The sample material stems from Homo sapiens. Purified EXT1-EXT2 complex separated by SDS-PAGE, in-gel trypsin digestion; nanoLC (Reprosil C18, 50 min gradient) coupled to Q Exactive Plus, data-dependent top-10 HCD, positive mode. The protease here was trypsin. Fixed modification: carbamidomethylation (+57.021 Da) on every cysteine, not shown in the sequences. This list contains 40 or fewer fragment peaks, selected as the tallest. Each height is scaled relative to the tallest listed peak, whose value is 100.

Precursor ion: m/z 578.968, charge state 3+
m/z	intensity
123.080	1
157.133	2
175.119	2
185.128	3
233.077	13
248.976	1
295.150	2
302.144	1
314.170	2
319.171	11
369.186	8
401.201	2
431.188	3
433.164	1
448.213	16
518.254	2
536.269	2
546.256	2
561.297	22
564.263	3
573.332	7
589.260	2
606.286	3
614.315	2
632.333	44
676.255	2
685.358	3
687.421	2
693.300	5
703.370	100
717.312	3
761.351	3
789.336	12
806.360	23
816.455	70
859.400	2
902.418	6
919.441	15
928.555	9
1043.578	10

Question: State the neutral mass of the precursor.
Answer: The neutral mass is 1733.882 Da, from (m/z − 1.00728) × 3.

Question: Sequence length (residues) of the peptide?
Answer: Length: 16 residues.

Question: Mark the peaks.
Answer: 175.119 y1+, 319.171 y3+, 448.213 y4+, 561.297 y5+, 632.333 y6+, 703.370 y7+, 816.455 y8+, 1043.578 y10+, 185.128 b2+, 314.170 b3+, 401.201 b4+, 564.263 b5+, 806.360 b7+, 919.441 b8+, 302.144 y3-NH3+, 431.188 y4-NH3+, 685.358 y7-H2O+, 546.256 b5-H2O+, 789.336 b7-NH3+, 902.418 b8-NH3+, 157.133 a2+, 536.269 a5+

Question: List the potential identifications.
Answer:
- IAESYQNILAAIEGSR, probability 0.90

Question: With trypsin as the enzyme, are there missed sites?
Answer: Zero missed sites.